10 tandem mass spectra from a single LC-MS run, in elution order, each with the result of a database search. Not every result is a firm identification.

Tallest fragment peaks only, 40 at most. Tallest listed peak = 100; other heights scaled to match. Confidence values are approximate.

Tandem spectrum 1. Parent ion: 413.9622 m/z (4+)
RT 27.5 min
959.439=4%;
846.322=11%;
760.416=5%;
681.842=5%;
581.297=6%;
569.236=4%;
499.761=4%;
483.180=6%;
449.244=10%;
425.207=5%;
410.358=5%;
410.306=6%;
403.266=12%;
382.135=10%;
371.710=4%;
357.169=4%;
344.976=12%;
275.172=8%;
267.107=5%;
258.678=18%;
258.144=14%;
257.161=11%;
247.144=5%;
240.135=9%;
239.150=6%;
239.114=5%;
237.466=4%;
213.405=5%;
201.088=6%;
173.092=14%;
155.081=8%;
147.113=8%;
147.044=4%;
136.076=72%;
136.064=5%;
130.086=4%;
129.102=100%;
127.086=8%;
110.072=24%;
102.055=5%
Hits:
- YKAEYTHEDLKQK: 99%
Modified residues: none; Mass error: -0.5 ppm; Neutral mass: 1651.820 Da
Fragment assignments:
147.113,y1
275.172,y2
403.266,y3
258.678,y4²⁺
760.416,y6
449.244,y7²⁺
499.761,y8²⁺
581.297,y9²⁺
569.236,b9²⁺
129.102,y1-H2O
130.086,y1-NH3
257.161,y2-H2O
258.144,y2-NH3
371.710,y6-H2O²⁺
173.092,AE-CO internal
201.088,AE internal
239.114,TH internal
267.107,HE internal
382.135,HED internal
483.180,THED internal
102.055,E immonium
110.072,H immonium
136.076,Y immonium

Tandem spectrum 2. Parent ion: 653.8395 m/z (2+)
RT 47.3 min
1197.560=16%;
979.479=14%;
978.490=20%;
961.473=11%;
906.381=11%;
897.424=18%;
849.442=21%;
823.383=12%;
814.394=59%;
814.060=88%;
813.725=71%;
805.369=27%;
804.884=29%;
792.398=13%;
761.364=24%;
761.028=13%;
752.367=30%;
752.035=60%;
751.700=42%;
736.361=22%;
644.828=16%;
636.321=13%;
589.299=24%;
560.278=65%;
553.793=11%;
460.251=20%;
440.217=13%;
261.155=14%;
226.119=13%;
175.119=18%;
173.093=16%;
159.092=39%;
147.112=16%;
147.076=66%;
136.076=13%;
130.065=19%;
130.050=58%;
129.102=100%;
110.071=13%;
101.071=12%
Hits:
- EAKELFEAGANK: 90%
Modified residues: none; Mass error: +6.1 ppm; Neutral mass: 1305.664 Da
Fragment assignments:
147.112,y1
261.155,y2
460.251,y5
589.299,y6
736.361,y7
849.442,y8
978.490,y9
553.793,y10²⁺
129.102,y1-H2O
961.473,y9-NH3
440.217,b4-H2O
173.093,a2
644.828,prec-H2O²⁺

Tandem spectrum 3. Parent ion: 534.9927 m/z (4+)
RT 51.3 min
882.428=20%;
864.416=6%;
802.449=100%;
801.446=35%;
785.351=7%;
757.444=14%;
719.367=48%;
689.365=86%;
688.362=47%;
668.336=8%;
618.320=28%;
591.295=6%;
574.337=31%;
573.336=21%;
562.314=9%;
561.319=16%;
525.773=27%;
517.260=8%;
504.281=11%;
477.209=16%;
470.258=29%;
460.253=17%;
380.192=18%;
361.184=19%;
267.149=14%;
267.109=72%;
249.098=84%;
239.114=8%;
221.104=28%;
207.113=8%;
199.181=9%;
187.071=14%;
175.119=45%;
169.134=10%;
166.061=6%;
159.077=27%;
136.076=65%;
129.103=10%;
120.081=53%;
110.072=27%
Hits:
- FFDGTGGNNHGVEHYQTTR: 60%
Neutral mass: 2135.942 Da
Fragment assignments:
175.119,y1
668.336,y5
517.260,y8²⁺
785.351,y14²⁺
267.149,a2
110.072,H immonium
120.081,F immonium
136.076,Y immonium
Probable co-eluting peptide: EHIDLVADR [z=2] - b2 267.109, y3 361.184, b3 380.192, y4 460.253, y5 573.336, y6 688.362, y7 801.446

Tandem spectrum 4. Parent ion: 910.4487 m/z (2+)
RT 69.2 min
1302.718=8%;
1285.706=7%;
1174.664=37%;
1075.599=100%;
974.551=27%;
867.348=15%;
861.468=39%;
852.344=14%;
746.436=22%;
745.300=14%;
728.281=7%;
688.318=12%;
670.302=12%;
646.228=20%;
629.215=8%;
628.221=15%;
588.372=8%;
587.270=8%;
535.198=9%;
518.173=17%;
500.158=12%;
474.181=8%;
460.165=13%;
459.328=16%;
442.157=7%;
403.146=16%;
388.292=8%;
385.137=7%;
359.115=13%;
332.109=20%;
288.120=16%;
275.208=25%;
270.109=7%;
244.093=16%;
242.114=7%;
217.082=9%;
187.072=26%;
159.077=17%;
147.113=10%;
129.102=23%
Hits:
- DATDDQVTIDSAEAIKK: 99%
Modified residues: none; Mass error: -1.0 ppm; Neutral mass: 1818.883 Da
Fragment assignments:
147.113,y1
275.208,y2
388.292,y3
459.328,y4
588.372,y5
746.436,y7
861.468,y8
974.551,y9
1075.599,y10
1174.664,y11
1302.718,y12
187.072,b2
288.120,b3
403.146,b4
518.173,b5
646.228,b6
745.300,b7
129.102,y1-H2O
1285.706,y12-NH3
270.109,b3-H2O
385.137,b4-H2O
500.158,b5-H2O
628.221,b6-H2O
159.077,a2
217.082,TD internal
244.093,DQ internal
332.109,TDD internal
460.165,TDDQ internal

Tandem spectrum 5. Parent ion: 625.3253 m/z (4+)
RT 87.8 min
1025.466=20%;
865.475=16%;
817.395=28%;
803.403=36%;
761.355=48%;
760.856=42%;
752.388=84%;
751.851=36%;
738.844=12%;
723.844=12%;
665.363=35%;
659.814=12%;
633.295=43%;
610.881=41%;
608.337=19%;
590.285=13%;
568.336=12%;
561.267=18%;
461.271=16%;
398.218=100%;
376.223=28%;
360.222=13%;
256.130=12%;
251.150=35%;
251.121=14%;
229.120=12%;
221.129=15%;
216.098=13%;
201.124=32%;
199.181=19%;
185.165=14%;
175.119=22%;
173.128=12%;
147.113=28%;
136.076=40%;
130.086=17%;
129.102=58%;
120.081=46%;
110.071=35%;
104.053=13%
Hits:
- LVFHC(cam)QQAHGSPTGIISGFTNVK: 90%
Modified residues: carbamidomethylation on C5; Mass error: +7.4 ppm; Neutral mass: 2497.272 Da
Fragment assignments:
147.113,y1
461.271,y4
608.337,y5
665.363,y6
752.388,y7
865.475,y8
360.222,b3
561.267,b9²⁺
633.295,b11²⁺
760.856,b14²⁺
817.395,b15²⁺
129.102,y1-H2O
130.086,y1-NH3
751.851,b14-H2O²⁺
185.165,a2
173.128,IS-CO internal
201.124,IS internal
216.098,TN internal
256.130,PTG internal
110.071,H immonium
120.081,F immonium
761.355,b14²⁺+i

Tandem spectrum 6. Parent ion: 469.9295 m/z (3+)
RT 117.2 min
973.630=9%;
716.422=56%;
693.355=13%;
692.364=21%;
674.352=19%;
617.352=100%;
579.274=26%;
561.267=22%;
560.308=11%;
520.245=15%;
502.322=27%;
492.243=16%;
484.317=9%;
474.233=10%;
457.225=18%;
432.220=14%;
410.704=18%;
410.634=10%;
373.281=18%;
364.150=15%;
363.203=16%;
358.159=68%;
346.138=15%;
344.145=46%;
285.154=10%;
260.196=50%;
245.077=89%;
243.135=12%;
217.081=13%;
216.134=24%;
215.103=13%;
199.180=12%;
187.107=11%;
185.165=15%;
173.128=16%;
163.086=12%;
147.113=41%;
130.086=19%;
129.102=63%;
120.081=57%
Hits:
- SKFESLVDELIK: 99%
Modified residues: none; Mass error: +0.7 ppm; Neutral mass: 1406.767 Da
Fragment assignments:
147.113,y1
260.196,y2
373.281,y3
502.322,y4
617.352,y5
716.422,y6
216.134,b2
363.203,b3
492.243,b4
579.274,b5
692.364,b6
129.102,y1-H2O
130.086,y1-NH3
484.317,y4-H2O
474.233,b4-H2O
561.267,b5-H2O
674.352,b6-H2O
187.107,VD-CO internal
215.103,VD internal
217.081,ES internal
243.135,EL internal
245.077,DE internal
344.145,VDE internal
346.138,FES-H2O internal
358.159,DEL internal
364.150,FES internal
120.081,F immonium

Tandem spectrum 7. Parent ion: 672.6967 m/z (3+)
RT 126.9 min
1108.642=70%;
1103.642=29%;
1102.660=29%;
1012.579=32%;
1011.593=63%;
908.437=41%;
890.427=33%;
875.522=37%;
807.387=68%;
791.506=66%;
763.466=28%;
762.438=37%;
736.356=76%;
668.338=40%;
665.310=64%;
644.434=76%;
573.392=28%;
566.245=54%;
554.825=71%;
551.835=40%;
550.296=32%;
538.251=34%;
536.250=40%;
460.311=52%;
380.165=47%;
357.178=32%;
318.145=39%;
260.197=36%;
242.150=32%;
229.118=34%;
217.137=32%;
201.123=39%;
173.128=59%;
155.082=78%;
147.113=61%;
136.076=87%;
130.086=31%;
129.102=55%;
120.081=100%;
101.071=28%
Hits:
- NAGHWVAATPGYFAISLIK: 99%
Modified residues: none; Mass error: +2.7 ppm; Neutral mass: 2015.068 Da
Fragment assignments:
147.113,y1
260.197,y2
460.311,y4
573.392,y5
644.434,y6
791.506,y7
1011.593,y9
1108.642,y10
554.825,y10²⁺
380.165,b4
566.245,b5
665.310,b6
736.356,b7
807.387,b8
908.437,b9
129.102,y1-H2O
130.086,y1-NH3
890.427,b9-H2O
538.251,a5
155.082,PG internal
173.128,IS-CO internal
201.123,IS internal
242.150,VAA internal
318.145,PGY internal
536.250,PGYFA internal
120.081,F immonium
136.076,Y immonium

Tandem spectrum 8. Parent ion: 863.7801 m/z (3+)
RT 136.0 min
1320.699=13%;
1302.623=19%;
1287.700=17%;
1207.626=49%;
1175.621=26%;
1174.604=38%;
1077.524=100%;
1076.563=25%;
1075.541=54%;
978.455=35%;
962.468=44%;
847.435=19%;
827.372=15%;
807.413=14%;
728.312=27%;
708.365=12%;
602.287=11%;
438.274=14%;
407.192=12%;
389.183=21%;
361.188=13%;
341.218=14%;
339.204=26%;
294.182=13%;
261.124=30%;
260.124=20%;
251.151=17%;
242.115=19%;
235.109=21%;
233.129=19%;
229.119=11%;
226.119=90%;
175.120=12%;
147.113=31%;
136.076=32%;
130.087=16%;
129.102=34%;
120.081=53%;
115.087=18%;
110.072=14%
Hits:
- LHPGETLDDVPQIVIDEC(cam)AQLVK: 90%
Modified residues: carbamidomethylation on C18; Mass error: +1.1 ppm; Neutral mass: 2588.318 Da
Fragment assignments:
147.113,y1
847.435,y7
962.468,y8
1075.541,y9
1174.604,y10
1287.700,y11
251.151,b2
978.455,b9
1077.524,b10
1302.623,b12
708.365,b13²⁺
129.102,y1-H2O
130.087,y1-NH3
339.204,PQI internal
341.218,QIV internal
438.274,VPQI internal
110.072,H immonium

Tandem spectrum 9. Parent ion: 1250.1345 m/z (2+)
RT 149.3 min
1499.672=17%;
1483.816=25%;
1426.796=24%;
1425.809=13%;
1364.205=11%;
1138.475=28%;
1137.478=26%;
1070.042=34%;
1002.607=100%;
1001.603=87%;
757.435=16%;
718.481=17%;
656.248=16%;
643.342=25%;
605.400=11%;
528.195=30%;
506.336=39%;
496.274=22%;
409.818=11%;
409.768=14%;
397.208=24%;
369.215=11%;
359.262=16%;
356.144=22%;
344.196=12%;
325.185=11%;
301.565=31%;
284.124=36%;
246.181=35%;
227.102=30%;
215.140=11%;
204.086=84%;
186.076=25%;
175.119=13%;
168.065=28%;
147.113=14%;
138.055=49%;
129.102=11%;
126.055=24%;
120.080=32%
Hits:
- ITFPEEGDQGPNNVPADIVFIVK: 90%
Modified residues: none; Mass error: -5.9 ppm; Neutral mass: 2498.254 Da
Fragment assignments:
147.113,y1
246.181,y2
359.262,y3
506.336,y4
605.400,y5
718.481,y6
1001.603,y9
1425.809,y13
215.140,b2
129.102,y1-H2O
344.196,b3-H2O
284.124,PAD internal
356.144,PEE internal
397.208,PADI internal
496.274,PADIV internal
528.195,PEEGD internal
643.342,PADIVF internal
656.248,PEEGDQ internal
120.080,F immonium
1002.607,y9+i

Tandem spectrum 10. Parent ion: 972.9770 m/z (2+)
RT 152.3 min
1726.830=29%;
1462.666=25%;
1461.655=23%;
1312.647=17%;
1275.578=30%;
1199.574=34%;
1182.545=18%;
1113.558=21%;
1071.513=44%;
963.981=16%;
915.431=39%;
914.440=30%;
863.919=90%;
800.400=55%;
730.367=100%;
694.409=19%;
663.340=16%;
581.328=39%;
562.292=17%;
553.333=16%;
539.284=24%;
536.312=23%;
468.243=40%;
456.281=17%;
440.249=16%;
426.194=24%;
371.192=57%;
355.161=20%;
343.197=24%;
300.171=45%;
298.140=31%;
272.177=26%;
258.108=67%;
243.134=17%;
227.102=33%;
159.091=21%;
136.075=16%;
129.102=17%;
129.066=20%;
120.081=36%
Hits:
- AGELISVLDDSDPNWWK: 90%
Modified residues: none; Mass error: +6.6 ppm; Neutral mass: 1943.939 Da
Fragment assignments:
730.367,y5
1461.655,y12
129.066,b2
258.108,b3
371.192,b4
129.102,y1-H2O
343.197,a4
159.091,W immonium
1462.666,y12+i

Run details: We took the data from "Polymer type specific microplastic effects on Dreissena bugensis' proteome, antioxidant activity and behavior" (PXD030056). Taxonomy: Dreissena rostriformis bugensis. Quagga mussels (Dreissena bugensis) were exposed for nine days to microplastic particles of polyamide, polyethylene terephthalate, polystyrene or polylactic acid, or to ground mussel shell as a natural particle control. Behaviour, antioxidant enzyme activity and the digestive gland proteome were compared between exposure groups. Experimental condition: material: digestive gland. Proteolysis was carried out with trypsin. Data acquired on Q Exactive HF-X.